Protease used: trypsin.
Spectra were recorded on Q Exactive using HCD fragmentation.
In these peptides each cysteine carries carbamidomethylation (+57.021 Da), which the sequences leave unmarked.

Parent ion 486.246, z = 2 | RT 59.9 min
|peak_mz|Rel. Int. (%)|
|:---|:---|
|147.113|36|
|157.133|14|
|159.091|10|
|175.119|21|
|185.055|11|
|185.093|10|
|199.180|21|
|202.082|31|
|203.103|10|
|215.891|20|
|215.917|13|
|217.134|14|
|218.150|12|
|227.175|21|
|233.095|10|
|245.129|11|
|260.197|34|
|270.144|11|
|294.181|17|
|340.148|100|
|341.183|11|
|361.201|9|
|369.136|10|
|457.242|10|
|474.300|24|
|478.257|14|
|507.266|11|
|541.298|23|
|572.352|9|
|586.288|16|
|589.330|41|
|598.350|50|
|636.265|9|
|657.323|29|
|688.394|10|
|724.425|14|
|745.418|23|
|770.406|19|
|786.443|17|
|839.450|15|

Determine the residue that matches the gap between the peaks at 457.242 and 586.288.
Between the peaks lies a gap of 129.046, matching glutamate (E), for which the residue mass is 129.043.

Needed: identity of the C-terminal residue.
K (lysine).

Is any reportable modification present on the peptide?
The answer is no.

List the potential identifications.
SNLAEYFK, confident

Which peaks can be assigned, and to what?
- y1, 147.11
- y2, 294.18
- y3, 457.24
- y4, 586.29
- y5, 657.32
- y6, 770.41
- b2, 202.08
- b2-NH3, 185.06

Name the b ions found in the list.
b2.

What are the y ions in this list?
y1, y2, y3, y4, y5 and y6.

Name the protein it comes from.
Nuclear RNA export factor 1 (NXF1, Q1RMS5), residues 431 to 438.